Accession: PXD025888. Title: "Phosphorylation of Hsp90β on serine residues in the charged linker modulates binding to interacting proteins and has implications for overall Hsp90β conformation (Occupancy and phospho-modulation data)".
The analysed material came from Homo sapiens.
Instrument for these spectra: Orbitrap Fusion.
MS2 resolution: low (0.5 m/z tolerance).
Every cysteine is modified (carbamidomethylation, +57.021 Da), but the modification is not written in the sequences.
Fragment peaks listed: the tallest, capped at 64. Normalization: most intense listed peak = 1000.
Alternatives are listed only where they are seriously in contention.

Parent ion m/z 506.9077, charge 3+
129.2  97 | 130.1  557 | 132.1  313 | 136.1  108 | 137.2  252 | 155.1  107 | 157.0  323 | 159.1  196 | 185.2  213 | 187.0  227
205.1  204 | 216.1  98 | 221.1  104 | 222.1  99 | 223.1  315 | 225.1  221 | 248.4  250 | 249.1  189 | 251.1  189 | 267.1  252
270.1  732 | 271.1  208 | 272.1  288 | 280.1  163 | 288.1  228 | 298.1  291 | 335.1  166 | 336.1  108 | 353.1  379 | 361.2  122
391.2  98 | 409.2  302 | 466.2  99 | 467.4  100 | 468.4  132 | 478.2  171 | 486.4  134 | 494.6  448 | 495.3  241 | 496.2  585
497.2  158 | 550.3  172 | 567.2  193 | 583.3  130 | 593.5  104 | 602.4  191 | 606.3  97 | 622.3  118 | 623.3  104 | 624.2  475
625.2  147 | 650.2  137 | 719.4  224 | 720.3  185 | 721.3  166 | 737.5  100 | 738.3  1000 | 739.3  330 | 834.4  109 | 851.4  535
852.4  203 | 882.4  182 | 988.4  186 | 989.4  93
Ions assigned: [(159.1, "W immonium"), (185.2, "y1"), (205.1, "y3²⁺"), (272.1, "y2"), (288.1, "a2"), (298.1, "b2-H2O"), (391.2, "b6²⁺ or y3-H2O"), (409.2, "y3"), (478.2, "y4-H2O"), (494.6, "y9²⁺"), (496.2, "y4"), (497.2, "y4 iso1"), (567.2, "y5"), (602.4, "y11²⁺"), (624.2, "y6 or b11²⁺"), (650.2, "b5-H2O"), (738.3, "y7"), (739.3, "y7 iso1"), (834.4, "y8-NH3"), (851.4, "y8"), (852.4, "y8 iso1"), (988.4, "y9"), (989.4, "y9 iso1")]
ID: EWSQHINGASHSR(+10.01) - firm, 99%
Mods: a heavy SILAC label on R13 | Theoretical neutral mass: 1517.6999 Da | Precursor error: +0.9 ppm | Matched intensity: 45% | Organism: Homo sapiens | Measured neutral mass: 1517.701 Da | Order not fixed by the main ion series: E1-W2, S3-Q4, N7-G8